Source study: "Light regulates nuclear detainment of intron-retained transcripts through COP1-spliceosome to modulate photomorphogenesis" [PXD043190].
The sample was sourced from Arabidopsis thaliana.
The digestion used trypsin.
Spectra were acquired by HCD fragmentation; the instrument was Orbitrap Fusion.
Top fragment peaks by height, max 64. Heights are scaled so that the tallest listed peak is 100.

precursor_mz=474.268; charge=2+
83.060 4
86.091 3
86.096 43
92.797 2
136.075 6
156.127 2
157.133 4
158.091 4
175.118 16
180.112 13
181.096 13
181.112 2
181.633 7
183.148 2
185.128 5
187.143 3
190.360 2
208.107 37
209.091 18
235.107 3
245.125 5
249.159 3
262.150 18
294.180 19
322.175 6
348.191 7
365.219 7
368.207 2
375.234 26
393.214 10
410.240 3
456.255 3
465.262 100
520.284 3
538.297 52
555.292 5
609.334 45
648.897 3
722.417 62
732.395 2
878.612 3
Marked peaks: 86.10 is immonium L/I; 136.08 is immonium Y; 157.13 is int(LA-CO); 158.09 is y1-NH3; 175.12 is y1; 185.13 is int(LA); 208.11 is b2-H2O; 209.09 is b2-NH3; 235.11 is int(AY); 245.13 is y2-NH3; 262.15 is y2; 322.18 is b3-NH3; 348.19 is int(LAY); 375.23 is y3; 393.21 is b4-NH3; 410.24 is b4; 465.26 is precursor-H2O++; 520.28 is y4-H2O; 538.30 is y4; 555.29 is b5-H2O; 609.33 is y5; 722.42 is y6
Best candidate: QPLAYISR - secure
Modifications: none | Molecular formula: C43H70N12O12 | Theoretical neutral mass: 946.5236 Da | Matched intensity: 83%